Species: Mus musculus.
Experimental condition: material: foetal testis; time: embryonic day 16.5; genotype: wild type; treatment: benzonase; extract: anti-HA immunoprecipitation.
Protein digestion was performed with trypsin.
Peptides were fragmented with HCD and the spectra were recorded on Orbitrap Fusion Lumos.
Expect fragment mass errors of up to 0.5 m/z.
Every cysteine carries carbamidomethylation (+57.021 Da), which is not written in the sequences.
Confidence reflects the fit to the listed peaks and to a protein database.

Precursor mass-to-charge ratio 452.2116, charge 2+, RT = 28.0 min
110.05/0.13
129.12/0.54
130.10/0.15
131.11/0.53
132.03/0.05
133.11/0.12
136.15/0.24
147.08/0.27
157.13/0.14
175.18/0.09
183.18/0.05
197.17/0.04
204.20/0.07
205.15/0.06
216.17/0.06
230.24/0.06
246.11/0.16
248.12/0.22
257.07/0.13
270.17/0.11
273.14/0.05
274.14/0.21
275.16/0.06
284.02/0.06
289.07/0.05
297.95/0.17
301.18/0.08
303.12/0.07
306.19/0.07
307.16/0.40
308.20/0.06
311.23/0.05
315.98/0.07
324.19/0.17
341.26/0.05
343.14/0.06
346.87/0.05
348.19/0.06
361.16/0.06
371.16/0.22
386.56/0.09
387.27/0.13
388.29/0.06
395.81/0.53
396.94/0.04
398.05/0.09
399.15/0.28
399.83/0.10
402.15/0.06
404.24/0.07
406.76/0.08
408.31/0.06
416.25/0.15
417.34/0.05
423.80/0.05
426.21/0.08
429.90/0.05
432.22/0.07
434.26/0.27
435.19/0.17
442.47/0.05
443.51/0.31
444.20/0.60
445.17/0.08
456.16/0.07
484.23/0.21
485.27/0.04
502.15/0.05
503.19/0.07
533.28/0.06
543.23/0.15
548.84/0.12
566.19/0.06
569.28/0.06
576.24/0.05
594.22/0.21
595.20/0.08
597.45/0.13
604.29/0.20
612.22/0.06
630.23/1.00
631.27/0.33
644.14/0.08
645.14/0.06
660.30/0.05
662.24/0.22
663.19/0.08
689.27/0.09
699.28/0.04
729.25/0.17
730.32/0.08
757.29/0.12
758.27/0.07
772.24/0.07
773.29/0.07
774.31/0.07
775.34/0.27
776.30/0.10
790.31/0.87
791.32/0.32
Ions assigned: 147.08 is y1, 307.16 is y2, 444.20 is y3, 543.23 is y4, 630.23 is y5, 790.31 is y6, 395.81 is y6++, 274.14 is b2, 361.16 is b3, 757.29 is b6, 129.12 is y1-H2O, 426.21 is y3-H2O, 773.29 is y6-NH3, 343.14 is b3-H2O, 246.11 is a2, 432.22 is a4, 569.28 is a5, 443.51 is precursor-H2O++, 110.05 is immonium H, 445.17 is y3 isotope, 631.27 is y5 isotope, 758.27 is b6 isotope, 791.32 is y6 isotope
Ranking: {"LCSVHCK": 0.99}
Calculated mass: 902.4102 Da
Bonds covered: 6 of 6
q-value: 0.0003
Protein: Myc-associated zinc finger protein (Maz, A0A0U1RNL9)
Protein positions: 456-462
Precursor neutral mass: 902.409 Da
Residues the ladder does not order: none